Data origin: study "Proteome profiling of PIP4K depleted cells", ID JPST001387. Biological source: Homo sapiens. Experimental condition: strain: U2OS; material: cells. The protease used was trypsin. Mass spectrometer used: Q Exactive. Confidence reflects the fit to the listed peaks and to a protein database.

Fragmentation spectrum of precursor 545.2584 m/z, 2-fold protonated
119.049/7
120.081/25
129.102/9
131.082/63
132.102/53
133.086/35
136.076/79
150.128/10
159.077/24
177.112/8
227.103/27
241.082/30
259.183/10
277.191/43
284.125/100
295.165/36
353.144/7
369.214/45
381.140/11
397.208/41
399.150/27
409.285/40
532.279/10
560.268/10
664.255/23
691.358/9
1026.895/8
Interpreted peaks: {"y1 +L": 132.10, "y2 +Y": 295.17, "y6": 691.36, "b2 +[Gln->pyro-Glu]-QE": 241.08, "b4 +GT": 399.15, "b4-H2O": 381.14, "b7-H2O": 664.26, "int PEG": 284.13, "int PEGL": 397.21, "int PEGLY": 560.27, "imm. Y": 136.08}
Top hit: [Gln->pyro-Glu]-QEGTPEGLYL (90%)
Modifications: cyclisation to pyroglutamate on the N-terminus
Chemical formula: C49H72N10O18
Calculated monoisotopic mass: 1088.5026 Da
Share of listed intensity explained: 53%
Backbone bonds with an ion: 4 of 9
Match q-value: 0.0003
Protein's organism: Homo sapiens
Order taken from the database: Q1-E2, G3-T4, P5-L8